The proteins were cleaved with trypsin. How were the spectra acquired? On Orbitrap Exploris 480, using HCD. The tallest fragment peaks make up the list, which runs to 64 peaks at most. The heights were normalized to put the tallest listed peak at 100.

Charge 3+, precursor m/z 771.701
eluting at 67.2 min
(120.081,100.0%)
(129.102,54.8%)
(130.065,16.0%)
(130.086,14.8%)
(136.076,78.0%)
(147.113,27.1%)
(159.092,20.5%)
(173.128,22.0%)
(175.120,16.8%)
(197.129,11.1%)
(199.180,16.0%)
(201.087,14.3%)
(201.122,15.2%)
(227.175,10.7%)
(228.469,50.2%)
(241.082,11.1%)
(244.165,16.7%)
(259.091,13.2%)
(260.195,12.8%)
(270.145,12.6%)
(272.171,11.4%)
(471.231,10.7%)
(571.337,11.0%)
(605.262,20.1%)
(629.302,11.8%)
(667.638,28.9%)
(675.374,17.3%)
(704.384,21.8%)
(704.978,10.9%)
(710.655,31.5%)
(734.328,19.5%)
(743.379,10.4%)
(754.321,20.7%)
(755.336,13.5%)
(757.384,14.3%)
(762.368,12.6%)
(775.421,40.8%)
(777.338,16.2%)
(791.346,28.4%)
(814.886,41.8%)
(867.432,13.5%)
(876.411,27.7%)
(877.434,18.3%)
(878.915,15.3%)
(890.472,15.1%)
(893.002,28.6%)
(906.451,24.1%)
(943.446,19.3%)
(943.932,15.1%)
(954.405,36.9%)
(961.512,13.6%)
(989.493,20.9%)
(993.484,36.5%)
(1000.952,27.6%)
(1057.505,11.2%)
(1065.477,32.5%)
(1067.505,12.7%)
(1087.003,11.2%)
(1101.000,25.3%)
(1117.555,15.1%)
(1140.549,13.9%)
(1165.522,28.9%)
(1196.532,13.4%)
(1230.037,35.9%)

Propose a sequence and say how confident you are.
RDFADWYLEQLNSDREQK - almost certain

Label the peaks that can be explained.
120.081 immonium F, 129.102 y1-H2O, 130.086 y1-NH3, 136.076 immonium Y, 147.113 y1, 159.092 immonium W, 605.262 b5, 762.368 y6, 791.346 b6, 876.411 y7, 954.405 b7, 989.493 y8, 1067.505 b8, 1117.555 y9, 1196.532 b9

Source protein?
Ras GTPase-activating-like protein IQGAP3 (IQGAP3, Q86VI3), residues 328 to 345.

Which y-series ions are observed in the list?
y1, y6, y7, y8 and y9.

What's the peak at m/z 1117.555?
The ion y9 gives the peak at m/z 1117.555; it corresponds to the last 9 residues (QLNSDREQK), charge 1+.

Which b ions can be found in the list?
b5, b6, b7, b8 and b9.